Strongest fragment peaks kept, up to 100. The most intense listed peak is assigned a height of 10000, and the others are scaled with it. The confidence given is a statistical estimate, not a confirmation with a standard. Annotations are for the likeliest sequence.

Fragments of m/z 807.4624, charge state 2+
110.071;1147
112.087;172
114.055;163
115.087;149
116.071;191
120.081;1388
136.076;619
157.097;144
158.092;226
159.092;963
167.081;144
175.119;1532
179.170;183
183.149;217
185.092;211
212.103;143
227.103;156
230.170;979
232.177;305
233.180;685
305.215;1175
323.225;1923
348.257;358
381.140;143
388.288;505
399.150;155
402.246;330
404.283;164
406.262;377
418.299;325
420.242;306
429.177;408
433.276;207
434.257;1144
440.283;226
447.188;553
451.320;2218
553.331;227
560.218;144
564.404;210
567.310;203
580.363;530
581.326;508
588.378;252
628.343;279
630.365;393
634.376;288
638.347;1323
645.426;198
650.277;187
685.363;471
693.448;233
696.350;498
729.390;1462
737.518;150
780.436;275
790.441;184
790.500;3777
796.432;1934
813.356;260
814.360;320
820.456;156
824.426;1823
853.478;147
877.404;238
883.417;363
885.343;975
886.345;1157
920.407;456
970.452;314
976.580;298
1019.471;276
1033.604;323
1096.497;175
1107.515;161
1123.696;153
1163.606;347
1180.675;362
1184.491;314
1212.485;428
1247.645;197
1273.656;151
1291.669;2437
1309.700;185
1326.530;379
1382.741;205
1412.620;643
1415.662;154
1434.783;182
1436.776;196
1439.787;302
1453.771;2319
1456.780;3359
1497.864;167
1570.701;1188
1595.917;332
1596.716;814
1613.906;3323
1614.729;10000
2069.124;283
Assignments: 120.081 [immonium F] | 159.092 [immonium W] | 305.215 [whole tag] | 406.262 [a1] | 434.257 [b1] | 451.320 [y1] | 553.331 [a2] | 580.363 [y2] | 581.326 [b2] | 638.347 [b3] | 693.448 [y3] | 790.500 [y4] | 796.432 [a4] | 824.426 [b4] | 976.580 [y5] | 1033.604 [y6] | 1163.606 [b7] | 1180.675 [y7]
Candidate: [+304.2071]-EFGWPLEK[+304.2071]
Conf.: almost certain, 99%
PTMs: a TMTpro tag on the N-terminus and a TMTpro tag on K8
Chemical formula: C65[13C]14H118N12[15N]4O19
Calculated mass: 1612.9110 Da
Bonds covered: 7 of 7
Measured neutral mass: 1612.910 Da
Residues the ladder does not order: none

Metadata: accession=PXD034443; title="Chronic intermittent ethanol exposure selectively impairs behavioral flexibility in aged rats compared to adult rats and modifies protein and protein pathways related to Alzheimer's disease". Sample origin: Rattus norvegicus. Recorded for this sample: material: hippocampus; time: aged (70 weeks old at start); tmt mix: ethanol gavage and water gavage rats; fraction: 8. Proteolysis was carried out with trypsin. The instrument used was Q Exactive HF.